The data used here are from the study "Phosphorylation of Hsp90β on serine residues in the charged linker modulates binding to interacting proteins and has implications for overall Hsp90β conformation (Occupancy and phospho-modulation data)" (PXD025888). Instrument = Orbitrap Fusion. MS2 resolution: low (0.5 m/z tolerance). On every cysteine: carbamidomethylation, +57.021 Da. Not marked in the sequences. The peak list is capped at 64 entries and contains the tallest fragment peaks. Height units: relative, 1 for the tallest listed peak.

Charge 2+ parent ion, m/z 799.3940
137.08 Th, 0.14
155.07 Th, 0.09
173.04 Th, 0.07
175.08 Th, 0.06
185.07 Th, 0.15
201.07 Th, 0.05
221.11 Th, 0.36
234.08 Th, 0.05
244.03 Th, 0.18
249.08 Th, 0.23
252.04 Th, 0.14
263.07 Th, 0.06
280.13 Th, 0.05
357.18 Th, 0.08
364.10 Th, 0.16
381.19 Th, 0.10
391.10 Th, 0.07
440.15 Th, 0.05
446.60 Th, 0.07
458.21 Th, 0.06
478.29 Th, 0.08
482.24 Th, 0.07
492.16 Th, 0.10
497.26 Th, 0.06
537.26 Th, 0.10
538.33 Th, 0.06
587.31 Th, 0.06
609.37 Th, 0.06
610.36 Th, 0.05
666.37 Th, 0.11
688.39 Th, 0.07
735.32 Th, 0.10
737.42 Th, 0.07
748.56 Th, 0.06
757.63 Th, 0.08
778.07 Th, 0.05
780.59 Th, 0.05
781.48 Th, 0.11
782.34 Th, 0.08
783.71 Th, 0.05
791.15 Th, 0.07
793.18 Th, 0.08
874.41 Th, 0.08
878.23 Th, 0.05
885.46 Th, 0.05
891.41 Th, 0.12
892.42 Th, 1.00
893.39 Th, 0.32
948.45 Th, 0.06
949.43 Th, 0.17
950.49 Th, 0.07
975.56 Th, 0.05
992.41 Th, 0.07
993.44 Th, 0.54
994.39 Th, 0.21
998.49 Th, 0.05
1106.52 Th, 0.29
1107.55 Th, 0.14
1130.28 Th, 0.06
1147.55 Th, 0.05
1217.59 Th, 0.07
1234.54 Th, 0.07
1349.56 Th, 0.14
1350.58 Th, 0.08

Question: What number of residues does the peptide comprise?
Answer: It has 13 residues.

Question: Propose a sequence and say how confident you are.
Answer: TFDQLTPEESK[Label:13C(6)15N(2)]ER[Label:13C(6)15N(4)]
Conf.: near certain, 99%
Lower-ranked matches: none found

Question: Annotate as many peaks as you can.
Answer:
185.07 → y1
537.26 → y4
666.37 → y5
892.42 → y7
446.60 → y7²⁺
993.44 → y8
497.26 → y8²⁺
1106.52 → y9
1234.54 → y10
1349.56 → y11
249.08 → b2
364.10 → b3
492.16 → b4
874.41 → y7-H2O
975.56 → y8-H2O
1217.59 → y10-NH3
587.31 → b5-H2O
688.39 → b6-H2O
221.11 → a2
893.39 → y7 M+1
994.39 → y8 M+1
1107.55 → y9 M+1
1350.58 → y11 M+1

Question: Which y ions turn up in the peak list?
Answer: y1, y4, y5, y7, y8, y9, y10 and y11.